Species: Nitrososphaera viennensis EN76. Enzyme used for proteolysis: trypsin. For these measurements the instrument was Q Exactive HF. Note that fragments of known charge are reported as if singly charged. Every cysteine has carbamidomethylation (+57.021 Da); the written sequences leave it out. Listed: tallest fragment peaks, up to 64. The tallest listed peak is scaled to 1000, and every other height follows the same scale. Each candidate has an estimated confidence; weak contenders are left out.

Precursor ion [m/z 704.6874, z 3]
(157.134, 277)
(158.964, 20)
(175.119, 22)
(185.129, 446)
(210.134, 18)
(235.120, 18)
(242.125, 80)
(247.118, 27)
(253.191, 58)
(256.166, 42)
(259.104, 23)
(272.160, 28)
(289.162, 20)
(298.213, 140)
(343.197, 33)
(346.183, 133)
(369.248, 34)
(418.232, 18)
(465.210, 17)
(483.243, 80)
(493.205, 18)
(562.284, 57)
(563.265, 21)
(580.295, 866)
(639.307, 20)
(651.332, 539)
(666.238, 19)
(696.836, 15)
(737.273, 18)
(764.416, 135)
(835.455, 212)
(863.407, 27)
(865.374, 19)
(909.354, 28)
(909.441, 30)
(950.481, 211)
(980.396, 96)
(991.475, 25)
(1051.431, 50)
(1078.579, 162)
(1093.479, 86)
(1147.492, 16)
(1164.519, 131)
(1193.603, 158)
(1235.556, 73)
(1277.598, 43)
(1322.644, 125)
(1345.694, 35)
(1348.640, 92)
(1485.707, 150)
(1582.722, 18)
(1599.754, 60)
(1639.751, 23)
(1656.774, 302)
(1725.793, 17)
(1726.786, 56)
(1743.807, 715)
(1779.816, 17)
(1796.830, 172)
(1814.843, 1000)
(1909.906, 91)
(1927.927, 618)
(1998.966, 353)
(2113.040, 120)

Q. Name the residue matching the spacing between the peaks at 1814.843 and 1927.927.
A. The step is 113.084; leucine or isoleucine (L/I) has residue mass 113.084 and matches it.

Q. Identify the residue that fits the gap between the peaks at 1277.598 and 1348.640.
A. Measured gap 71.042 versus residue mass 71.037: a match to alanine (A).

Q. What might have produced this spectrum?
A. IAIASGNYEDKDAIAPHGGGR
Conf.: 0.99

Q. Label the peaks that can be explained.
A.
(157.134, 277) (a2)
(158.964, 20) (none)
(175.119, 22) (y1)
(185.129, 446) (b2)
(210.134, 18) (none)
(235.120, 18) (internal PH)
(242.125, 80) (y5^2)
(247.118, 27) (none)
(253.191, 58) (none)
(256.166, 42) (internal AIA)
(259.104, 23) (internal SGN)
(272.160, 28) (internal IAS)
(289.162, 20) (y3)
(298.213, 140) (b3)
(343.197, 33) (internal AIAS)
(346.183, 133) (y4)
(369.248, 34) (b4)
(418.232, 18) (y9^2)
(465.210, 17) (none)
(483.243, 80) (y5)
(493.205, 18) (none)
(562.284, 57) (none)
(563.265, 21) (y6-NH3)
(580.295, 866) (y6)
(639.307, 20) (b12^2)
(651.332, 539) (y7)
(666.238, 19) (none)
(696.836, 15) (none)
(737.273, 18) (none)
(764.416, 135) (y8)
(835.455, 212) (y9)
(863.407, 27) (y17-H2O^2)
(865.374, 19) (none)
(909.354, 28) (none)
(909.441, 30) (none)
(950.481, 211) (y10)
(980.396, 96) (none)
(991.475, 25) (y20-NH3^2)
(1051.431, 50) (none)
(1078.579, 162) (y11)
(1093.479, 86) (none)
(1147.492, 16) (none)
(1164.519, 131) (none)
(1193.603, 158) (y12)
(1235.556, 73) (none)
(1277.598, 43) (b12)
(1322.644, 125) (y13)
(1345.694, 35) (none)
(1348.640, 92) (b13)
(1485.707, 150) (y14)
(1582.722, 18) (y15-NH3)
(1599.754, 60) (y15)
(1639.751, 23) (y16-NH3)
(1656.774, 302) (y16)
(1725.793, 17) (y17-H2O)
(1726.786, 56) (y17-NH3)
(1743.807, 715) (y17)
(1779.816, 17) (none)
(1796.830, 172) (y18-H2O)
(1814.843, 1000) (y18)
(1909.906, 91) (y19-H2O)
(1927.927, 618) (y19)
(1998.966, 353) (y20)
(2113.040, 120) (none)

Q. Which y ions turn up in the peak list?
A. y1, y3, y4, y5, y6, y7, y8, y9, y10, y11, y12, y13, y14, y15, y16, y17, y18, y19 and y20.